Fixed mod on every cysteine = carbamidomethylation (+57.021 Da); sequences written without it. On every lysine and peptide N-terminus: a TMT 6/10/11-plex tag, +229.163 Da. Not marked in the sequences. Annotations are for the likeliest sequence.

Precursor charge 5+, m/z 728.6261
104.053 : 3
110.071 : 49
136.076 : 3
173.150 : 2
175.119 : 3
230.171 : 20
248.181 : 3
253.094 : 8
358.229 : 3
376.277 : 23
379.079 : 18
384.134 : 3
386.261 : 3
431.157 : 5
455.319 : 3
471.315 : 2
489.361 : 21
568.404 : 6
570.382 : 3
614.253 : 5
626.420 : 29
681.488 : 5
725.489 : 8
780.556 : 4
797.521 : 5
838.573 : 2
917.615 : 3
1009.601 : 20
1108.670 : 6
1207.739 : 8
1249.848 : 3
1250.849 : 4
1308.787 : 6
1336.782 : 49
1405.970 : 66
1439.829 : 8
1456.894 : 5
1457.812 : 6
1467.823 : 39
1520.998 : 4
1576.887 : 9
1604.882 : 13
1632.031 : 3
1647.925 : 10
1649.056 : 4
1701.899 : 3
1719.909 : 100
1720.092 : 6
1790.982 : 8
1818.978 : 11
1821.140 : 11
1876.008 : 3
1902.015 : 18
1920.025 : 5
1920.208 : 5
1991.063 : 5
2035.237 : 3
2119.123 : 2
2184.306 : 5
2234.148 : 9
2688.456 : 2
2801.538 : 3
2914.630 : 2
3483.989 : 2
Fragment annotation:
- 376.277: y1 +K
- 489.361: y2 +L
- 626.420: y3 +H
- 725.489: y4 +V
- 838.573: y5 +L
- 1405.970: y8 +PKL
- 1520.998: y9 +D
- 1649.056: y10 +Q
- 1720.092: y11 +A
- 1821.140: y12 +T
- 1920.208: y13 +V
- 2035.237: y14 +D
- 358.229: b1 +Q
- 471.315: b2 +L
- 570.382: b3 +V
- 797.521: b5 +AR
- 1009.601: b7 +PD
- 1108.670: b8 +V
- 1207.739: b9 +V
- 1336.782: b10 +E
- 1467.823: b11 +M
- 1604.882: b12 +H
- 1719.909: b13 +D
- 1818.978: b14 +V
- 1920.025: b15 +T
- 1991.063: b16 +A
- 2119.123: b17 +Q
- 2234.148: b18 +D
- 2688.456: b20 +PK
- 2801.538: b21 +L
- 2914.630: b22 +L
- 1457.812: b22++
- 1632.031: y10-NH3
- 1701.899: b13-H2O
- 1902.015: b15-H2O
- 1308.787: a10
- 1439.829: a11
- 1576.887: a12
- 1790.982: a14
- 253.094: internal-HD
- 384.134: internal-MHD
- 455.319: internal-PK
- 568.404: internal-PKL
- 681.488: internal-PKLL
- 780.556: internal-PKLLV
- 917.615: internal-PKLLVH
- 104.053: immonium M
- 110.071: immonium H
- 230.171: intact tag
Top hit: QLVARPDVVEMHDVTAQDPKLLVHLK (0.99)
PTMs: only the fixed ones
Elemental formula: C155[13C]12H279N40[15N]3O44S
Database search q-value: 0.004
Organism: Homo sapiens
Measured neutral mass: 3638.094 Da

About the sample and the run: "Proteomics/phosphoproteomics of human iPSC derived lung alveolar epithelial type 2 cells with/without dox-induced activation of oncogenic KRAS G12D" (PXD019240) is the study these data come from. The sample was prepared from Homo sapiens. Sample details: strain: iPSC line with NKX2-1 GFP and SFTPC tdTomato reporters; material: iPSC-derived alveolar epithelial type 2 cells; genotype: doxycycline-inducible KRAS G12D in AAVS1; extract: whole proteome; tmt mix: doxycycline vs vehicle. Digestion protease: trypsin. For these measurements the instrument was Q Exactive HF-X. Charge deconvolution was applied to those fragments whose charge was readable.